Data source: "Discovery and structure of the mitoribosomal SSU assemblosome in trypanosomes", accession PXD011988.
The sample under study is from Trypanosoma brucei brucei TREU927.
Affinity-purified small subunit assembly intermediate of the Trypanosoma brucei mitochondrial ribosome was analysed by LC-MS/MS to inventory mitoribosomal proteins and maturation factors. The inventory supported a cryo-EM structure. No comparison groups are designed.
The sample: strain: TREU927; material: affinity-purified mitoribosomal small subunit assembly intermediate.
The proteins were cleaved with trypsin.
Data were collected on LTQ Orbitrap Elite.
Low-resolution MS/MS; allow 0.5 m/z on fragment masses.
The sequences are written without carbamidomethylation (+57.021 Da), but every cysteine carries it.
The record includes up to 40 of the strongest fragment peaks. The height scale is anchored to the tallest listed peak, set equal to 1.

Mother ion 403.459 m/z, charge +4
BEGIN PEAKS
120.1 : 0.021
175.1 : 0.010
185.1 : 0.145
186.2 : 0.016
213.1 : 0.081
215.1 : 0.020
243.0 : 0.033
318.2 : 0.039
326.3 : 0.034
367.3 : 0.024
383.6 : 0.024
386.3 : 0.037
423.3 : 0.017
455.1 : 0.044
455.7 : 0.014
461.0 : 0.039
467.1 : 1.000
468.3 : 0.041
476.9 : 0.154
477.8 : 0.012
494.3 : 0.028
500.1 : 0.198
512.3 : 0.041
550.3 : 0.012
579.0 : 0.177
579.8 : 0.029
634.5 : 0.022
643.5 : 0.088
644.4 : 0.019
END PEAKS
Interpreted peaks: y6^2 (383.6) | y7^2 +W (476.9) | y8^3 +F (367.3) | y9^2 +G (579.0) | y9^3 (386.3) | y10^2 +E (643.5) | y11^3 +L (467.1) | y12^3 +V (500.1) | b2 +IV (213.1) | b4 +LE (455.1) | b5 +G (512.3) | a2 (185.1) | imm F (120.1)
Peptide candidates: {"IVLEGFWDHHVMK": "99%"}
Theoretical neutral mass: 1609.8075 Da; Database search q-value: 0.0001; Species: Trypanosoma brucei